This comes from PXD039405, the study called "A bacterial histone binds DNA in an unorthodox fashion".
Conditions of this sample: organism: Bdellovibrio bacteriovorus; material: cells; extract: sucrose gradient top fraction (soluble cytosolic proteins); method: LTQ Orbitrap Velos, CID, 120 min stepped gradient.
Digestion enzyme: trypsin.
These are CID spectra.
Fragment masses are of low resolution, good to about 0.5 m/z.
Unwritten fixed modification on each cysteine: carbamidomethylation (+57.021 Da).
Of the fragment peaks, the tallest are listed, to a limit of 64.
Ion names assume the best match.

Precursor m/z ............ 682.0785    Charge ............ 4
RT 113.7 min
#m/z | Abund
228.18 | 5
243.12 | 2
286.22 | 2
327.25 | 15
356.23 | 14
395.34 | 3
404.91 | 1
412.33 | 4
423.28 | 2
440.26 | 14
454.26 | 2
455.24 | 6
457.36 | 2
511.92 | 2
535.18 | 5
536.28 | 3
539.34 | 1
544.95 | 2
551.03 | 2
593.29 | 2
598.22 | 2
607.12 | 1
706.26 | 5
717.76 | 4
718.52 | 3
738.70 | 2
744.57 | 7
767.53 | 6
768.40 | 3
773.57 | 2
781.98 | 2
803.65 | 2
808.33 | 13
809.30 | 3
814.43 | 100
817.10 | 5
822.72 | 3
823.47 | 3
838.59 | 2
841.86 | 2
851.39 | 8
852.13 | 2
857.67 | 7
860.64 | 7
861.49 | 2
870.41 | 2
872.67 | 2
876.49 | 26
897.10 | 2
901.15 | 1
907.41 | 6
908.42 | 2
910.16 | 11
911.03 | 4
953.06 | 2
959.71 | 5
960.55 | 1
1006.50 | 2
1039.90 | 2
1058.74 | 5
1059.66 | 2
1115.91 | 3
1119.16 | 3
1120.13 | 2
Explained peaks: 814.43 (y21^3+) | 876.49 (y23^3+) | 808.33 (y7) | 910.16 (b16^2+) | 851.39 (b15-H2O^2+ or y22-H2O^3+) | 907.41 (y8) | 1058.74 (y18^2+) | 535.18 (y5) | 959.71 (b17^2+) | 809.30 (y7 M+1) | 593.29 (b6-NH3) | 286.22 (b3) | 908.42 (y8 M+1)
Rank 1: VGEPLNPDDFHRNDIVVCLTDN(+0.98)GK 90%
Mods: deamidation on N22
Cleavages seen: 6 of 23
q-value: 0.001
Species: Bdellovibrio bacteriovorus
Precursor neutral mass: 2724.285 Da